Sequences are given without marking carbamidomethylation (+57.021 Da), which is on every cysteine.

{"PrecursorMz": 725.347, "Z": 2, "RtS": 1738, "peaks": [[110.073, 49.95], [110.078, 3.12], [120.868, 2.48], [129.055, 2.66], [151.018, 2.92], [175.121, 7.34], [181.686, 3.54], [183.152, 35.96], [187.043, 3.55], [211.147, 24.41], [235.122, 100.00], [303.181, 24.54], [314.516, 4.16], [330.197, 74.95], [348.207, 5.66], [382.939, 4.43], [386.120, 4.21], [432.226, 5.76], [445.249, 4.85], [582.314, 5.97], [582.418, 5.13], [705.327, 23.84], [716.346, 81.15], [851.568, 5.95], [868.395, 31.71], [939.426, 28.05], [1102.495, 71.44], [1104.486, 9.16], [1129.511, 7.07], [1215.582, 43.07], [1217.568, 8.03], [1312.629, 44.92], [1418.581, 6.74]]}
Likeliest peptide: HPIYAYGSEEQR
Reliability: 0.99
Modifications: none; Backbone bonds with an ion: 9 of 11; Protein match: Glutaryl-CoA dehydrogenase, mitochondrial (GCDH, Q92947); Position in protein: 150-161; Organism: Homo sapiens; Order not shown by the fragments: G7-E9
Labelled peaks:
175.121	y1
303.181	y2
432.226	y3
705.327	y6
868.395	y7
939.426	y8
1102.495	y9
1215.582	y10
1312.629	y11
235.122	b2
348.207	b3
582.314	b5
330.197	b3-H2O
1129.511	b10-H2O
716.346	p-H2O^2+
183.152	int PI-CO
211.147	int PI
445.249	int PIYA
110.073	immonium H

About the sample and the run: Sampled organism(s): Homo sapiens. The fragments were produced by HCD.